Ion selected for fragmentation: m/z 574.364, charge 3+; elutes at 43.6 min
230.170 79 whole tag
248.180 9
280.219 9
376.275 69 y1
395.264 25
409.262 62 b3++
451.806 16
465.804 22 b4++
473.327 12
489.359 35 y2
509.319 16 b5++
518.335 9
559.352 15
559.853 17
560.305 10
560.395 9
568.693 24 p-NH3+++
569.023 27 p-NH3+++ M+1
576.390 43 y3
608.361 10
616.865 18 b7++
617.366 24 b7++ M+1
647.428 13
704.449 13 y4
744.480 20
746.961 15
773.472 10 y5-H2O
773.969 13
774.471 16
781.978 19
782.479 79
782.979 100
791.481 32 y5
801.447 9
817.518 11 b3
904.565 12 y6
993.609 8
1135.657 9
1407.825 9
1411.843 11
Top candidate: [TMT6plex]-K[TMT6plex]TELSQSLK[TMT6plex], almost certain
Molecular formula: C68[13C]12H140N15[15N]3O22 | Calculated mass: 1720.0703 Da | Intensity explained: 52% | Bonds covered: 6 of 8 | Precursor neutral mass: 1720.070 Da

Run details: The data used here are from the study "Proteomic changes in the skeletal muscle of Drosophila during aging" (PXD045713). Biological source: Drosophila melanogaster. Sample details: run type: fraction series; strain: w1118; material: thorax (skeletal muscle), male; mixed conditions: age 1 week and 8 weeks; fraction: 2. Proteolytic enzyme: trypsin. Recorded with HCD fragmentation (instrument: Orbitrap Fusion).